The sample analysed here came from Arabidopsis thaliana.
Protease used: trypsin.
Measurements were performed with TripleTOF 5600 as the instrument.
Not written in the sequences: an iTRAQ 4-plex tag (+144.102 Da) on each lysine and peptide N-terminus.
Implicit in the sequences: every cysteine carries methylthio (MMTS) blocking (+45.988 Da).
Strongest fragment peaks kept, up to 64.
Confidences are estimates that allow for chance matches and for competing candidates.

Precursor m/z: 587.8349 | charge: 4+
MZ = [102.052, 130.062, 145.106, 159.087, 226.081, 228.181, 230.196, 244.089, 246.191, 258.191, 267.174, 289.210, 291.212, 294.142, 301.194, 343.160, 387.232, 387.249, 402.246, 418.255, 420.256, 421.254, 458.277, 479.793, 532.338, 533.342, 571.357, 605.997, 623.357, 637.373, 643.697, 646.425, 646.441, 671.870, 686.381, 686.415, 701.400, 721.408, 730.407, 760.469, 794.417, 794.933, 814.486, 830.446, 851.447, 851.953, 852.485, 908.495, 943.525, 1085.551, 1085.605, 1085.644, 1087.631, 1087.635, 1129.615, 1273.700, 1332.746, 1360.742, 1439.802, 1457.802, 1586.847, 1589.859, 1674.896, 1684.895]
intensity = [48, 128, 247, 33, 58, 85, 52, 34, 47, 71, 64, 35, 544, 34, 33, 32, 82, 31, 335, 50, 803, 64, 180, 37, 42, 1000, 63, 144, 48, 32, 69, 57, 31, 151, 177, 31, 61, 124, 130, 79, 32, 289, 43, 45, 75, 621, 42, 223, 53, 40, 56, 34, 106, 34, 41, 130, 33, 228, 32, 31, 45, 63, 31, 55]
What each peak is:
y1+ 291.212
y2+ 420.256
y3+ 533.342
y3++ 267.174
y4+ 646.425
y5+ 760.469
b1+ 258.191
b2+ 387.232
b3+ 458.277
b4+ 571.357
b5+ 686.381
b6++ 479.793
b7+ 1087.631
b8+ 1273.700
b9+ 1360.742
b10++ 730.407
b11++ 794.933
b12++ 851.953
b13++ 908.495
y2-H2O+ 402.246
b9-H2O++ 671.870
b10-H2O++ 721.408
b12-H2O+ 1684.895
a1+ 230.196
a9+ 1332.746
VEN internal 343.160
Hits:
1. IEALDKEWSVENILEK: 99%
Mods: only the fixed ones | Precursor mass error: +4.4 ppm | Explained intensity: 73% | Protein: Protein TIC 214 (TIC214, P56785) | Taxon: Arabidopsis thaliana